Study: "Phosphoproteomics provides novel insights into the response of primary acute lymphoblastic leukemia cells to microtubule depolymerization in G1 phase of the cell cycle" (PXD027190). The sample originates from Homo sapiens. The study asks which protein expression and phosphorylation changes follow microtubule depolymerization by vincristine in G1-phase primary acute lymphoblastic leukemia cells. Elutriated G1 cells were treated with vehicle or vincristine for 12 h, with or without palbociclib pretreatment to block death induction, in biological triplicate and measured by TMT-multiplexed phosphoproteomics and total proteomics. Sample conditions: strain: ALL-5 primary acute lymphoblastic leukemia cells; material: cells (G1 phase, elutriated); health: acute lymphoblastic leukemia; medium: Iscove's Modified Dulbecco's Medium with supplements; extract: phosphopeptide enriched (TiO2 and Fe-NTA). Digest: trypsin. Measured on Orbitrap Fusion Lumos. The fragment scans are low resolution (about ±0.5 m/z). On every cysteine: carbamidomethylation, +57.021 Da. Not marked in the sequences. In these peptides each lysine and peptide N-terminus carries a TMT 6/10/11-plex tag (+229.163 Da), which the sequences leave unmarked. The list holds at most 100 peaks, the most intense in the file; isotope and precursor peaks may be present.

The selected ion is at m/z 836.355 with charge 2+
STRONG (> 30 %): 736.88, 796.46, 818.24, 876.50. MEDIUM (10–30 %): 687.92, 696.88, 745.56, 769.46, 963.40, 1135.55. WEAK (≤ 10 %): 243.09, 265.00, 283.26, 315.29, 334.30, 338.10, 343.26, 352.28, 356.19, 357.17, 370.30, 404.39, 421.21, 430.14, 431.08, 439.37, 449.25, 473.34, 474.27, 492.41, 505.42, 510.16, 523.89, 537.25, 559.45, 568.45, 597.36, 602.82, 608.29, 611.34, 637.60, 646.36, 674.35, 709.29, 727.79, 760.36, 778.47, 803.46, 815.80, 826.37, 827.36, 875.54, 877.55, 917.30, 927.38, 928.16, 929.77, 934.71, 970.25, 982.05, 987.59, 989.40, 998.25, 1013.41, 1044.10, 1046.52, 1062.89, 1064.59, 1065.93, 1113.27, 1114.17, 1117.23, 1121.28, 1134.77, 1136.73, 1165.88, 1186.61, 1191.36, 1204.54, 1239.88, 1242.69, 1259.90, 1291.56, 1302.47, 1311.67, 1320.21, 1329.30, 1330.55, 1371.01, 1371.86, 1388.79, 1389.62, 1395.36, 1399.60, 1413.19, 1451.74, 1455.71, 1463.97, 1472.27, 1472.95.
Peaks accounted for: y2 = 283.26 | b1 = 343.26 | y5-H3PO4 = 510.16 | y4 = 537.25 | b3 = 559.45 | y5 = 608.29 | y6-H3PO4 = 611.34 | a4 = 646.36 | b4 = 674.35 | y6 = 709.29 | b5 = 745.56 | y7-H2O = 778.47 | y7 = 796.46 | p-H2O++ = 827.36 | b6 = 876.50 | b6 M+1 = 877.55 | y8 = 927.38 | b7 = 963.40 | b8 = 1064.59 | b9 = 1135.55 | b9 M+1 = 1136.73 | b10-H3PO4 = 1204.54 | b11-H3PO4 = 1291.56 | b11 = 1389.62
Candidate: ISEDAMSTAS[Phospho]STY, probability 0.95; alternatively ISEDAMSTASS[Phospho]TY, probability 0.05
Matched intensity: 39% | Bonds covered: 9 of 12 | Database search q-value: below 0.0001 | From protein: Serine/threonine-protein phosphatase 4 regulatory subunit 1 (PPP4R1, Q8TF05) | Protein's organism: Homo sapiens